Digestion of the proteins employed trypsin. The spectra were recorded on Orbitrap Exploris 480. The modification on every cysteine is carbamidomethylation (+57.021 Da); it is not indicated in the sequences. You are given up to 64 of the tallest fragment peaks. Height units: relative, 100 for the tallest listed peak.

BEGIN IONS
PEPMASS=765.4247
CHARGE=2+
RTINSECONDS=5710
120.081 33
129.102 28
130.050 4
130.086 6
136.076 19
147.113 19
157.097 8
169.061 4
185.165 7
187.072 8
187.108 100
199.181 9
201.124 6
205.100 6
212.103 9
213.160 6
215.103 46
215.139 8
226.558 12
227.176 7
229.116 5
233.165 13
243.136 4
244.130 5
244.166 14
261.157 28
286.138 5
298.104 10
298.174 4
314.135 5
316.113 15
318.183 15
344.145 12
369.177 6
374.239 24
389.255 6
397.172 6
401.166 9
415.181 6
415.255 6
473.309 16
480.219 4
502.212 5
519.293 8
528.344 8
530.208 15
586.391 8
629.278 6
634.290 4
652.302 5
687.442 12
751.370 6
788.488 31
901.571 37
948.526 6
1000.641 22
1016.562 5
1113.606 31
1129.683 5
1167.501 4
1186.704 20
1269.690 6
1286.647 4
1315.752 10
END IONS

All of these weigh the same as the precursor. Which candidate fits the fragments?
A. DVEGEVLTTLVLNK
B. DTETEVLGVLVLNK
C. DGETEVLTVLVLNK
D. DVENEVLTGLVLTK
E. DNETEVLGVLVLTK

The peptide is DVEGEVLTTLVLNK (A). Matching b and y ions: 18 for A, 6 for B, 6 for C, 5 for D and 1 for E.

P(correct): 0.99
Peaks accounted for: 129.102 is y1-H2O; 130.086 is y1-NH3; 147.113 is y1; 169.061 is int. EG-H2O; 185.165 is int. VL-CO; 187.072 is int. EG; 187.108 is a2; 201.124 is int. VE-CO; 213.160 is int. VL; 215.103 is b2; 215.139 is int. LT; 229.116 is int. VE; 244.130 is y2-NH3; 261.157 is y2; 286.138 is int. VEG; 298.104 is int. EGE-H2O; 316.113 is int. EGE; 344.145 is b3; 374.239 is y3; 401.166 is b4; 415.181 is int. VEGE; 415.255 is int. VLTT; 473.309 is y4; 502.212 is a5; 530.208 is b5; 586.391 is y5; 629.278 is b6; 687.442 is y6; 788.488 is y7; 901.571 is y8; 1000.641 is y9; 1129.683 is y10; 1186.704 is y11; 1269.690 is b12; 1315.752 is y12